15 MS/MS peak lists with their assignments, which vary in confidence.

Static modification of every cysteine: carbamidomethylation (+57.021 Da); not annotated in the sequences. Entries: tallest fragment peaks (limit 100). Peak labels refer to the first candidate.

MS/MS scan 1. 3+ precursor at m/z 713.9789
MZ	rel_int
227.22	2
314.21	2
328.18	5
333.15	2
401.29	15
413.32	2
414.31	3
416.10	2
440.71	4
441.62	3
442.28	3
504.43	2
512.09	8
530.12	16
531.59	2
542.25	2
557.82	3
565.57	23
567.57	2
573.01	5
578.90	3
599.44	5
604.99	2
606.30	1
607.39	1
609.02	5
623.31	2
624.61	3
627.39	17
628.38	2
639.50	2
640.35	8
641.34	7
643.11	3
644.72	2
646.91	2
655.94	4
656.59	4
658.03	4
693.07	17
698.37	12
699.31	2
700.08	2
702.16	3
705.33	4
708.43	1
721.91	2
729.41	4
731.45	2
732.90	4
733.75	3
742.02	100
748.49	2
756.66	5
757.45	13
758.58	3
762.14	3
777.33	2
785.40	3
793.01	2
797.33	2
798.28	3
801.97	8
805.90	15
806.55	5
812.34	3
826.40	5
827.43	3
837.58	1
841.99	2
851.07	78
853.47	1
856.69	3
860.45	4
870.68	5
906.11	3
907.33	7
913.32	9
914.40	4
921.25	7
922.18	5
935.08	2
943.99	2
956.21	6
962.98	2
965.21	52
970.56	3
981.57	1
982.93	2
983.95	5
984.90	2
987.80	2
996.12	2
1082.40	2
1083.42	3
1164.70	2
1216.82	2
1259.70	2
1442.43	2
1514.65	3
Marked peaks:
627.39 → y5
698.37 → y6
578.90 → y9^2
742.02 → y13^2
906.11 → y16^2
970.56 → y17^2
913.32 → b9
565.57 → y10-H3PO4^2
640.35 → b6-H2O
401.29 → y3 or b4
693.07 → y13-H3PO4^2 or y12^2
805.90 → y14^2 or b15^2
628.38 → y5 M+1
699.31 → y6 M+1
914.40 → b9 M+1
Interpretation: SLEAEQPASAS[+79.9663]YQAPEPER, 95%

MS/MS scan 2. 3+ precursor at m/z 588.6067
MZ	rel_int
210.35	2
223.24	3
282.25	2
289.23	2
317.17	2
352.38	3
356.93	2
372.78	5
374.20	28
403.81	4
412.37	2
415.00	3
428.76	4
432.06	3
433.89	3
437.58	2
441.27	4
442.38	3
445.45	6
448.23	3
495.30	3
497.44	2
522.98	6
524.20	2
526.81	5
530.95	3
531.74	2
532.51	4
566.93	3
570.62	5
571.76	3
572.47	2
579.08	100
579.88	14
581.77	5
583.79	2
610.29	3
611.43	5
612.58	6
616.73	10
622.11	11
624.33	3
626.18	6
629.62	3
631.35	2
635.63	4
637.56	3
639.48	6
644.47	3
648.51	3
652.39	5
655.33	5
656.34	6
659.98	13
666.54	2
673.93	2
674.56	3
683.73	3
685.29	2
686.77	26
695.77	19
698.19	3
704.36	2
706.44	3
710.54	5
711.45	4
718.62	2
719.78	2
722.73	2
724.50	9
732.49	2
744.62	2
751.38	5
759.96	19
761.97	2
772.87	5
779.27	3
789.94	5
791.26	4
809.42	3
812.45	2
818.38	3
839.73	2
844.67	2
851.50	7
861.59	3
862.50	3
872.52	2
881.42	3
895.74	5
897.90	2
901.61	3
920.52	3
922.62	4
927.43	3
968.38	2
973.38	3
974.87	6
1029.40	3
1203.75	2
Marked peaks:
317.17 → y3
374.20 → y4
622.11 → b6
616.73 → b14^2
659.98 → b15^2
695.77 → b16^2
724.50 → b17^2
759.96 → b18^2
686.77 → b16-H2O^2
Interpretation: TGS[+79.9663]PAQPAGGSVAASAGAAR, 80%; T[+79.9663]GSPAQPAGGSVAASAGAAR, 20%

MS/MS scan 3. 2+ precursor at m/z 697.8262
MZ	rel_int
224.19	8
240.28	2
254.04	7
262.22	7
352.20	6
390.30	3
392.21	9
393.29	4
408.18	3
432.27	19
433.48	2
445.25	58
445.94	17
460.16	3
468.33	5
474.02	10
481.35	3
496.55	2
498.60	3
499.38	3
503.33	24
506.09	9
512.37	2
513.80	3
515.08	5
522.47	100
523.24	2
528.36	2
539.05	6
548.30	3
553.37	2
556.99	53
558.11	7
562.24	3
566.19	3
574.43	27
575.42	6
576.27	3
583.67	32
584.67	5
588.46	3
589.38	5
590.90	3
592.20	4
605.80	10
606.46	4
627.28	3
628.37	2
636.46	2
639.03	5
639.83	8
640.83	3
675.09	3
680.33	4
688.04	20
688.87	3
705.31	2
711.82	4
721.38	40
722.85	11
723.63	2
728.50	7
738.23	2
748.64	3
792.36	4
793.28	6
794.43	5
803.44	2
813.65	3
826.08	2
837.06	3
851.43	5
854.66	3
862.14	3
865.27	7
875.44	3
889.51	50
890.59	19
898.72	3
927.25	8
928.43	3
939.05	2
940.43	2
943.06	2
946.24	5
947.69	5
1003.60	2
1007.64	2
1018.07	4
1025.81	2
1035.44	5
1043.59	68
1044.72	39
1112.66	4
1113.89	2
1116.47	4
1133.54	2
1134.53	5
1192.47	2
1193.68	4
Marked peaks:
262.22 → y2
432.27 → y4
503.33 → y5
574.43 → y6
721.38 → y7
889.51 → y9
445.25 → y9^2
474.02 → y10^2
1043.59 → y11
522.47 → y11^2
605.80 → y12^2
506.09 → b5
1133.54 → b12
1112.66 → y12-H3PO4
556.99 → y12-H3PO4^2
254.04 → b3-H3PO4
408.18 → b5-H3PO4
576.27 → b7-H3PO4
803.44 → b8-H2O
794.43 → b9-H3PO4
575.42 → y6 M+1
890.59 → y9 M+1
1044.72 → y11 M+1
Interpretation: SPS[+79.9663]PGPAFAAGISR, 90%; S[+79.9663]PSPGPAFAAGISR, 10%

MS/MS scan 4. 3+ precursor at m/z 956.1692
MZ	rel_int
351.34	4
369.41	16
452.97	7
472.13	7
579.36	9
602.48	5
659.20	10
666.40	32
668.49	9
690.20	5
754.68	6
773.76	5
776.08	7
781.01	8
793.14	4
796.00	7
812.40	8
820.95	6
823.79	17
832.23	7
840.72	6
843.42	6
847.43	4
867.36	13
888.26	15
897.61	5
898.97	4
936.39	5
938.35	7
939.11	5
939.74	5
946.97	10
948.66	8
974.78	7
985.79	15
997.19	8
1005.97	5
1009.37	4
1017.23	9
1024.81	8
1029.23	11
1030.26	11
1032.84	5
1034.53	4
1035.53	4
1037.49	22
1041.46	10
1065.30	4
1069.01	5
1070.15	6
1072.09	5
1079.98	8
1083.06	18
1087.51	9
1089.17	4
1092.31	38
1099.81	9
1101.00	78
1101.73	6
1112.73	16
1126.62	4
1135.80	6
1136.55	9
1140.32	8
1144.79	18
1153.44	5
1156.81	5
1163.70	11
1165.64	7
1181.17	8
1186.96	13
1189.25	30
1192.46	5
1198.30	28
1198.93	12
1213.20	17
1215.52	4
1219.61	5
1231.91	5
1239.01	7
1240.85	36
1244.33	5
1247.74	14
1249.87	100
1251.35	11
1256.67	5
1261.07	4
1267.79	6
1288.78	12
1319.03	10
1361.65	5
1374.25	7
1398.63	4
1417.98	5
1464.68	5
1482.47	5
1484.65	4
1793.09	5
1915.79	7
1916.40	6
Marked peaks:
369.41 → y3
579.36 → y5
666.40 → y6
985.79 → y19^2
1029.23 → y20^2
1198.30 → y24^2
1247.74 → y25^2
472.13 → b5
668.49 → b7
897.61 → b10
1417.98 → b16
1101.00 → b23^2
1144.79 → b24^2
1249.87 → b26^2
888.26 → y18-H3PO4^2
1189.25 → y24-H2O^2
1198.93 → y25-H3PO4^2
1035.53 → b22-H2O^2
1092.31 → b23-H2O^2
1240.85 → b26-H2O^2
Interpretation: TTAVVPVAASPGPGLVT[+79.9663]ATSETLSPLPPR, 35%; TTAVVPVAASPGPGLVTATS[+79.9663]ETLSPLPPR, 30%; TTAVVPVAASPGPGLVTAT[+79.9663]SETLSPLPPR, 20%; TTAVVPVAASPGPGLVTATSET[+79.9663]LSPLPPR, 5%

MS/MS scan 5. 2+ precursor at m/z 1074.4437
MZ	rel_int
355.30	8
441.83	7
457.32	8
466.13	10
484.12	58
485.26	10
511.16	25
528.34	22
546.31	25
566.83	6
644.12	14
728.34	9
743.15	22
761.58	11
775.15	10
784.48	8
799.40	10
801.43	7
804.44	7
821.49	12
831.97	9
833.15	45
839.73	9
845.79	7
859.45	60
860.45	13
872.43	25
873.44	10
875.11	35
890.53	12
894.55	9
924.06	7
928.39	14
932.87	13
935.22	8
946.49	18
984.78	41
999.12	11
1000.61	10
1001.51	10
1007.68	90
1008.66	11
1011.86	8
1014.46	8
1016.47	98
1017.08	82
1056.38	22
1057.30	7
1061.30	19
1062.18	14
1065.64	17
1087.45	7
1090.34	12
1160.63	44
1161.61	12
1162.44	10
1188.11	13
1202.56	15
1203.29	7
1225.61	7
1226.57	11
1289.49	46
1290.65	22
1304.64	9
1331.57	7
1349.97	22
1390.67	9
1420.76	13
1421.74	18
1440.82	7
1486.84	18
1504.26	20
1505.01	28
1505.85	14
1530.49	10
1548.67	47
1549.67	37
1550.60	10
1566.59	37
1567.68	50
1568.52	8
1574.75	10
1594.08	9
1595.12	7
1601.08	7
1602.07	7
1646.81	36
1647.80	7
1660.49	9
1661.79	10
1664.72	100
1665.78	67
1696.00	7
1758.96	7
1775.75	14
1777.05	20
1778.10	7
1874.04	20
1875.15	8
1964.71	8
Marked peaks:
644.12 → y6
859.45 → y8
1087.45 → y10
1202.56 → y11
1420.76 → y13
1567.68 → y14
1664.72 → y15
833.15 → y15^2
932.87 → y17^2
355.30 → b4
484.12 → b5
728.34 → b7
799.40 → b8
946.49 → b9
1160.63 → b11
1289.49 → b12
1758.96 → b16
546.31 → y6-H3PO4
761.58 → y8-H3PO4
890.53 → y9-H3PO4
1331.57 → y12-H2O
1566.59 → y15-H3PO4
1696.00 → y16-H3PO4
924.06 → y17-H2O^2
466.13 → b5-H2O
928.39 → b9-H2O
1486.84 → b14-H2O
1574.75 → b15-NH3
1775.75 → b17-H3PO4 or y16-H2O
1065.64 → precursor-H2O^2
485.26 → b5 M+1
860.45 → y8 M+1
1161.61 → b11 M+1
1290.65 → b12 M+1
1568.52 → y14 M+1
1665.78 → y15 M+1
Interpretation: SPVAEPFAM[+15.9949]DVESQSS[+79.9663]DGAK, 55%; SPVAEPFAM[+15.9949]DVESQS[+79.9663]SDGAK, 35%

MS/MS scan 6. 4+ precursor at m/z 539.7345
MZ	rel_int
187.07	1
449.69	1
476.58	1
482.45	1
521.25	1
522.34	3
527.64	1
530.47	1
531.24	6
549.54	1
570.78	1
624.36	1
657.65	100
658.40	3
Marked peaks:
657.65 → b12^2
Interpretation: TM[+15.9949]RTMDS[+79.9663]PAGGLQLDGNQAP, 40%; T[+79.9663]MRTM[+15.9949]DSPAGGLQLDGNQAP, 5%; TM[+15.9949]RT[+79.9663]MDSPAGGLQLDGNQAP, 5%; T[+79.9663]M[+15.9949]RTMDSPAGGLQLDGNQAP, 5%

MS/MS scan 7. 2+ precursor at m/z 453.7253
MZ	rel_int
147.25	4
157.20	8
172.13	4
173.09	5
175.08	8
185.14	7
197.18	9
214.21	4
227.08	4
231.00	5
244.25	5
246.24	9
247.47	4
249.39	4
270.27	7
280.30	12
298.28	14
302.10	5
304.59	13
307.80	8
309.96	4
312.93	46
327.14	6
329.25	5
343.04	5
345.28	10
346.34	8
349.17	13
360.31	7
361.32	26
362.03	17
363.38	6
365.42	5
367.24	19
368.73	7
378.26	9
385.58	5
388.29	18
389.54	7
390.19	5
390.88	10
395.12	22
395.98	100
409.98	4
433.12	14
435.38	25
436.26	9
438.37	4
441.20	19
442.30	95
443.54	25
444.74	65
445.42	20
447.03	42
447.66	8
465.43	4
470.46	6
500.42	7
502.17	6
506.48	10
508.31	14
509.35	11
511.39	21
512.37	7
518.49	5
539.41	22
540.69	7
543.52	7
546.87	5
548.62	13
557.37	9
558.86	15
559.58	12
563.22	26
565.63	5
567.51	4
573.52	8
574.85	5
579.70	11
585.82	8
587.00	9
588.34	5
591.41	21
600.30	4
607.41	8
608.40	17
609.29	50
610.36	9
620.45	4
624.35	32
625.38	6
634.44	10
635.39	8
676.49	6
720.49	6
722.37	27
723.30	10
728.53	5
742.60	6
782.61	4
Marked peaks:
175.08 → y1
246.24 → y2
345.28 → y3
442.30 → y4
609.29 → y5
722.37 → y6
185.14 → b2
298.28 → b3
511.39 → y5-H3PO4
624.35 → y6-H3PO4
312.93 → y6-H3PO4^2
280.30 → b3-H2O
367.24 → b4-H3PO4
447.03 → b4-H2O
563.22 → b6-H3PO4
634.44 → b7-H3PO4
270.27 → a3
444.74 → precursor-H2O^2
512.37 → y5-H3PO4 M+1
610.36 → y5 M+1
625.38 → y6-H3PO4 M+1
723.30 → y6 M+1
Interpretation: SPLS[+79.9663]PVAR, 99%

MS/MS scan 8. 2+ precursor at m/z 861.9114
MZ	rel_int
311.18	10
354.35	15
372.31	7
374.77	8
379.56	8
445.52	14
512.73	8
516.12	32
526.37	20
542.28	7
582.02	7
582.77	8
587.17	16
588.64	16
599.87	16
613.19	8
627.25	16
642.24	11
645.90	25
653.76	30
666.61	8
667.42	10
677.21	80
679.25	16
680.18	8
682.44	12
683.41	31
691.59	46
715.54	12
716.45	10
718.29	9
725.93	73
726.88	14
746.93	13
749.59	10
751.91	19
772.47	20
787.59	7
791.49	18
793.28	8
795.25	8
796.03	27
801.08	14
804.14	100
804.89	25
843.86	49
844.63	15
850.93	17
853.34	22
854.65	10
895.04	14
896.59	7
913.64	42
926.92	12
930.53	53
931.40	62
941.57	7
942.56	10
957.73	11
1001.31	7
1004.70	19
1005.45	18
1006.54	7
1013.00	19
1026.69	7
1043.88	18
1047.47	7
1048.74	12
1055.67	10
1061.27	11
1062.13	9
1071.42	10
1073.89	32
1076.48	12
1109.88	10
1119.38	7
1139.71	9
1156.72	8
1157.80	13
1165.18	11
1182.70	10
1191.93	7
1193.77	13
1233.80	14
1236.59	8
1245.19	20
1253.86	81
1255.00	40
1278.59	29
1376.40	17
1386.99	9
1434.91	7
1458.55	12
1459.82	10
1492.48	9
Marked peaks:
516.12 → y6
587.17 → y7
715.54 → y9
930.53 → y11
1156.72 → y13
1253.86 → y14
691.59 → y15^2
793.28 → b7
1278.59 → b13
1026.69 → y12-NH3
372.31 → b4-H3PO4
1047.47 → b10-H2O
1119.38 → b11-NH3
1255.00 → y14 M+1
Interpretation: S[+79.9663]SSQPLLNTGAAAAAAGR, 45%; SSS[+79.9663]QPLLNTGAAAAAAGR, 25%; SS[+79.9663]SQPLLNTGAAAAAAGR, 25%

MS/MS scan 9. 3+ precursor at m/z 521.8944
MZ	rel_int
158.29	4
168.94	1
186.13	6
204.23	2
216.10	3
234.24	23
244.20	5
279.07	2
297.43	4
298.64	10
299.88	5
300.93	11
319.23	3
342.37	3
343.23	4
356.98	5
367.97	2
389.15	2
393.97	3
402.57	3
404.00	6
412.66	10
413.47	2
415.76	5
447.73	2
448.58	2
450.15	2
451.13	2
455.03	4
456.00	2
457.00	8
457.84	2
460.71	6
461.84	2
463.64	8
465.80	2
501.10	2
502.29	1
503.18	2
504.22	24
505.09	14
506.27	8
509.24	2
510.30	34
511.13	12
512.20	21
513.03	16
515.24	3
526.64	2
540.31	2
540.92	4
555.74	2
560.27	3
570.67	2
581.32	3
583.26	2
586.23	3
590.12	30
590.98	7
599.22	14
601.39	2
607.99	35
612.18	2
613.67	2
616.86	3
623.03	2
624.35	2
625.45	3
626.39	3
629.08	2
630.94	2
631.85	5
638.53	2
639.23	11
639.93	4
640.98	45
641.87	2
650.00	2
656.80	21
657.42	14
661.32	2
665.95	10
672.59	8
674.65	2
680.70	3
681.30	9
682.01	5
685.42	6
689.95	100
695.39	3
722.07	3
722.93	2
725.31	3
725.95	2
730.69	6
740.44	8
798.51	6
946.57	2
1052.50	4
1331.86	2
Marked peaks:
234.24 → y2
512.20 → y4
625.45 → y5
740.44 → y6
590.12 → y9^2
639.23 → y10^2
689.95 → y11^2
725.31 → y12^2
186.13 → b2
412.66 → b7^2
1052.50 → b9
607.99 → b10^2
665.95 → b11^2
540.92 → y9-H3PO4^2
640.98 → y11-H3PO4^2
599.22 → b10-H2O^2
616.86 → b11-H3PO4^2
656.80 → b11-H2O^2
158.29 → a2
Interpretation: NATVS[+79.9663]RDDLYDSK, 80%; NAT[+79.9663]VSRDDLYDSK, 20%

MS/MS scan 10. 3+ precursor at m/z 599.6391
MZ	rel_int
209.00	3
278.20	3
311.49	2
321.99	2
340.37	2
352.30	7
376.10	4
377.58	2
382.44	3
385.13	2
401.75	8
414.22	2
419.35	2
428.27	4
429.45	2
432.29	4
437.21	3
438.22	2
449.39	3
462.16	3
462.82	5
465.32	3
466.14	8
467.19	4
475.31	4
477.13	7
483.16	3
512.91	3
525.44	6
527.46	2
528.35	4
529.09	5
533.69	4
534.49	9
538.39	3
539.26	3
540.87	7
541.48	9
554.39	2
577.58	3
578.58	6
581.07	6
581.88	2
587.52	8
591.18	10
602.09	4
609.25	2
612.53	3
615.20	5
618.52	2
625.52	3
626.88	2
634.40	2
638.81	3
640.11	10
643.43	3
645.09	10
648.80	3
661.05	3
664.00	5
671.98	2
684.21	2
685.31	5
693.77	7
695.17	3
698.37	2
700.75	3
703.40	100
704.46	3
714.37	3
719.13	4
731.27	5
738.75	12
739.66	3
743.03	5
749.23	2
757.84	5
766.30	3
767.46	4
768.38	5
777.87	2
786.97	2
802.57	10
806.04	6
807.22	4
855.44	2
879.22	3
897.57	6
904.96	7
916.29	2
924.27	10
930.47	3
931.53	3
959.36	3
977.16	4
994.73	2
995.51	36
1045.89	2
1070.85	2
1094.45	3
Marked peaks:
703.40 → y7
802.57 → y8
401.75 → y8^2
466.14 → y10^2
554.39 → b5
924.27 → b9
995.51 → b10
640.11 → b13^2
738.75 → b15^2
897.57 → b10-H3PO4
591.18 → b13-H3PO4^2
704.46 → y7 M+1
Interpretation: S[+79.9663]TSVVLAEGAVPSVVSSK, 50%; STS[+79.9663]VVLAEGAVPSVVSSK, 25%; ST[+79.9663]SVVLAEGAVPSVVSSK, 15%

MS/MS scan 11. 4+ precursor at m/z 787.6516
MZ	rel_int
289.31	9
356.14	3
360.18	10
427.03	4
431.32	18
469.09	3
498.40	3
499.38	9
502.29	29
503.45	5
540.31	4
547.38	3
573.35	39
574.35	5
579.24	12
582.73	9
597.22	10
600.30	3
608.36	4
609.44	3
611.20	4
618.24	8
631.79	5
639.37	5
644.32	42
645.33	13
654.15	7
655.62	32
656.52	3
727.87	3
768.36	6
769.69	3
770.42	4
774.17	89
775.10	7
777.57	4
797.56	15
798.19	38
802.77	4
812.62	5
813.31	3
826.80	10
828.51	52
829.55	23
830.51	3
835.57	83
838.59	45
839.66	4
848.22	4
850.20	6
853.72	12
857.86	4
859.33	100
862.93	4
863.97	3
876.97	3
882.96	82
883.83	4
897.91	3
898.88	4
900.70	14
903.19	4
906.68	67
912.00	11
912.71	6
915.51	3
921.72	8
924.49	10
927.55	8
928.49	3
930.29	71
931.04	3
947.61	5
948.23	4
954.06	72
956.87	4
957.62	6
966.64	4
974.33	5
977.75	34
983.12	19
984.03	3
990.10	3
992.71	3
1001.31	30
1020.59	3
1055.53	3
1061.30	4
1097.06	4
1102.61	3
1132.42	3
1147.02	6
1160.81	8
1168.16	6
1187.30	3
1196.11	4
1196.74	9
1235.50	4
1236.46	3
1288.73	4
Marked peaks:
289.31 → y3
360.18 → y4
431.32 → y5
502.29 → y6
573.35 → y7
644.32 → y8
828.51 → y10
927.55 → y11
921.72 → y19^2
992.71 → y21^2
597.22 → b6
582.73 → b13^2
1235.50 → b14
838.59 → b18^2
912.00 → b19^2
983.12 → b21^2
1160.81 → b24^2
1196.11 → b25^2
499.38 → b6-H3PO4
579.24 → b6-H2O
924.49 → b11-H3PO4
862.93 → b19-H3PO4^2
503.45 → y6 M+1
574.35 → y7 M+1
645.33 → y8 M+1
829.55 → y10 M+1
928.49 → y11 M+1
1236.46 → b14 M+1
Interpretation: T[+79.9663]GSGTLPVSAAAAAAQQIM[+15.9949]AAQQVAIAAAAAAAK, 55%; TGS[+79.9663]GTLPVSAAAAAAQQIM[+15.9949]AAQQVAIAAAAAAAK, 25%; TGSGT[+79.9663]LPVSAAAAAAQQIM[+15.9949]AAQQVAIAAAAAAAK, 5%

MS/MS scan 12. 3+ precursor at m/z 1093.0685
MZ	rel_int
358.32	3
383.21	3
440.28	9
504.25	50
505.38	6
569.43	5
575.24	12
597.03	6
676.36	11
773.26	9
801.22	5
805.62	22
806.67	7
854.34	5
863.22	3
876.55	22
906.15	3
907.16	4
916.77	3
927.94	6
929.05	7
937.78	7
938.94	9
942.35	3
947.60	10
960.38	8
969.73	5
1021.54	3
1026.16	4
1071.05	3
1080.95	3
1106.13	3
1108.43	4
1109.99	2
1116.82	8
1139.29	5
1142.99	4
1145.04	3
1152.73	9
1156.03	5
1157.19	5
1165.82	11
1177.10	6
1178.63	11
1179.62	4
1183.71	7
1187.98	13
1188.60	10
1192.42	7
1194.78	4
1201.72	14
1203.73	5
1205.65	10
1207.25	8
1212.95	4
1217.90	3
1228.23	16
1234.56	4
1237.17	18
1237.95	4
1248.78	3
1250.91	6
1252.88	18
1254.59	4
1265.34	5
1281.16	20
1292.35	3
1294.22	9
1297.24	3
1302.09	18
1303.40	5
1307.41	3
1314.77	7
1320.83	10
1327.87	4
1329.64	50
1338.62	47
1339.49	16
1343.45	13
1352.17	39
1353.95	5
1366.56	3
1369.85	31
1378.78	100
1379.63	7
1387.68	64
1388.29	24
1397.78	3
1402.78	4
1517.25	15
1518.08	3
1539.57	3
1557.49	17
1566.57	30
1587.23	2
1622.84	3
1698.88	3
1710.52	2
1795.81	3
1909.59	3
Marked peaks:
504.25 → y4
575.24 → y5
676.36 → y6
805.62 → y7
876.55 → y8
947.60 → y9
1205.65 → y11
1320.83 → y21^2
1909.59 → b15
1165.82 → b18^2
1201.72 → b19^2
1237.17 → b20^2
1352.17 → b22^2
1387.68 → b23^2
942.35 → y17-H3PO4^2
906.15 → b15-H3PO4^2
1116.82 → b18-H3PO4^2
1152.73 → b19-H3PO4^2
1187.98 → b20-H3PO4^2
1252.88 → b21-H3PO4^2
1338.62 → b23-H3PO4^2
1378.78 → b23-H2O^2
1517.25 → b26-H3PO4^2
1557.49 → b26-H2O^2 or b26-NH3^2
505.38 → y4 M+1
806.67 → y7 M+1
Interpretation: TVYGGCDHY[+79.9663]YS[+79.9663]DSDEYEEAAETAPM[+15.9949]IK, 20%; TVYGGCDHYY[+79.9663]S[+79.9663]DSDEYEEAAETAPM[+15.9949]IK, 15%; T[+79.9663]VYGGCDHYYS[+79.9663]DSDEYEEAAETAPM[+15.9949]IK, 10%; TVYGGCDHY[+79.9663]YSDS[+79.9663]DEYEEAAETAPM[+15.9949]IK, 10%

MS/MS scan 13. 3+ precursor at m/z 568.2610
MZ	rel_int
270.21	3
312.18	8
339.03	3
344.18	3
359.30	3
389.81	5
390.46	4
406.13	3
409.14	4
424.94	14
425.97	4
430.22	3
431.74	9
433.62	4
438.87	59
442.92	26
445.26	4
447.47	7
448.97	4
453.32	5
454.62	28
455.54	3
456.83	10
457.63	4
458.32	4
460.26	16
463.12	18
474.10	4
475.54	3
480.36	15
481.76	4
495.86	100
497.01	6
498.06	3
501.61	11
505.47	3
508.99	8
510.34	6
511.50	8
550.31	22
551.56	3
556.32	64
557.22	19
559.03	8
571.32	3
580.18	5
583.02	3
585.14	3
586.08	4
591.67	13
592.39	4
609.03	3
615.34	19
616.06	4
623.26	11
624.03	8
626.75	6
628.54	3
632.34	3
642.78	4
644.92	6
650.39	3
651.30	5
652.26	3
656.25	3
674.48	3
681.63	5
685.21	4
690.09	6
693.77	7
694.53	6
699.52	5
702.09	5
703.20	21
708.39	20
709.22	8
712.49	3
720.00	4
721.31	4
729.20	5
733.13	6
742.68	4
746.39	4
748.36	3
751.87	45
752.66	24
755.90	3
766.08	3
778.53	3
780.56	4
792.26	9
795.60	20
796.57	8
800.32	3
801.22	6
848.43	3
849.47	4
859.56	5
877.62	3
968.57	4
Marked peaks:
359.30 → y3
623.26 → y5
438.87 → y7^2
615.34 → y10^2
708.39 → y11^2
751.87 → y12^2
501.61 → y12^3
795.60 → y13^2
463.12 → b8^2
480.36 → y8-H3PO4^2
Interpretation: LSSWATT[+79.9663]PRPS[+79.9663]LAR, 95%

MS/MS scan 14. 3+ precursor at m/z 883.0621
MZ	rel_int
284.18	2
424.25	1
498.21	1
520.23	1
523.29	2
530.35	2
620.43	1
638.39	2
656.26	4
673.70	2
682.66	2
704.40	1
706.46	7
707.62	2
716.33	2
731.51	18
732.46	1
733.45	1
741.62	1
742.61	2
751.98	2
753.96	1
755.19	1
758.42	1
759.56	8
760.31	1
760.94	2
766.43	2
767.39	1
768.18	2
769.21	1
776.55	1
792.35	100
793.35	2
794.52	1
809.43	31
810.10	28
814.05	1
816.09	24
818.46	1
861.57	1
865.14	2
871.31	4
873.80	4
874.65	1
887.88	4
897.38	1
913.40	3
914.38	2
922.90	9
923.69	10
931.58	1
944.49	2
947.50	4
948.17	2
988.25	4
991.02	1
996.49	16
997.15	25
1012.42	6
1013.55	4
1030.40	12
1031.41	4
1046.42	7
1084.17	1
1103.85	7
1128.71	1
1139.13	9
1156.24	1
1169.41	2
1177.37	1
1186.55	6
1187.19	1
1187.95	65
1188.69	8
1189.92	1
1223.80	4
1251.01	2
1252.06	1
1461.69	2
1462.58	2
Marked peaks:
706.46 → y6
1461.69 → y13
731.51 → y13^2
809.43 → y14^2
887.88 → y16^2
922.90 → y17^2
996.49 → y18^2
1046.42 → y19^2
1103.85 → y20^2
1139.13 → y21^2
1187.95 → y22^2
792.35 → y22^3
816.09 → y23^3
656.26 → b7
1030.40 → b11
1186.55 → b12
716.33 → b14^2
873.80 → y17-H3PO4^2
947.50 → y18-H3PO4^2
913.40 → b10-H2O
1012.42 → b11-H2O
707.62 → y6 M+1
914.38 → b10-H2O M+1
1013.55 → b11-H2O M+1
1031.41 → b11 M+1
1462.58 → y13 M+1
Interpretation: DSAPADVFAGVRPM[+15.9949]ASDS[+79.9663]APTDVFK, 80%; DSAPADVFAGVRPM[+15.9949]ASDSAPT[+79.9663]DVFK, 15%; DSAPADVFAGVRPM[+15.9949]AS[+79.9663]DSAPTDVFK, 5%

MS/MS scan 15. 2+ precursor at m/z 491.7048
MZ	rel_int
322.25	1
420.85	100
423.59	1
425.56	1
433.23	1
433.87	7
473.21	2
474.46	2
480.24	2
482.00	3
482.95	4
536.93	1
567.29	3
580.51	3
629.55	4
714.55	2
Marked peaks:
567.29 → y5
482.95 → precursor-H2O^2
Interpretation: TS[+79.9663]FSGTFR, 55%; T[+79.9663]SFSGTFR, 35%

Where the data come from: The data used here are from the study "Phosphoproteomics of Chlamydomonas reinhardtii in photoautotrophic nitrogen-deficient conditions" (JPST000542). The proteins had been digested by trypsin. Note that the instrument was LTQ Orbitrap. Low-resolution MS/MS; allow 0.5 m/z on fragment masses.